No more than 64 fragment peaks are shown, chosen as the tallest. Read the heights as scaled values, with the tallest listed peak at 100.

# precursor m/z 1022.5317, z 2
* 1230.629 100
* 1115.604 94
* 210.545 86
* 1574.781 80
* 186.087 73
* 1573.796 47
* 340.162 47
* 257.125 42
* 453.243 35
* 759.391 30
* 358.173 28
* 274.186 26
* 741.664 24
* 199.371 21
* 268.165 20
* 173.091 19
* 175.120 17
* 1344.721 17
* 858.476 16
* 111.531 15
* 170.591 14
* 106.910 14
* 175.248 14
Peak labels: {"y1+": 175.120, "y2+": 274.186, "y6+": 759.391, "y7+": 858.476, "y10+": 1115.604, "y11+": 1230.629, "y14+": 1573.796, "b2+": 186.087, "b3+": 257.125, "b4+": 358.173, "b4-H2O+": 340.162, "b5-H2O+": 453.243, "internal AT": 173.091}
Plausible peptides:
* GQATITEIDGTVVEINEVR | 99%
Chemical formula: C86H146N24O33 | Calculated mass: 2043.0484 Da | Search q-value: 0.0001 | Source protein: DNA-directed RNA polymerase subunit beta' (rpoC, P37871) | Position in protein: 967-985 | Observed mass: 2043.049 Da

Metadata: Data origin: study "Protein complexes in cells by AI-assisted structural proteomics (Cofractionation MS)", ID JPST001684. Biological source: Bacillus subtilis subsp. subtilis str. 168. Experimental condition: strain: 168. Cleaved with trypsin. The instrument used was Q Exactive.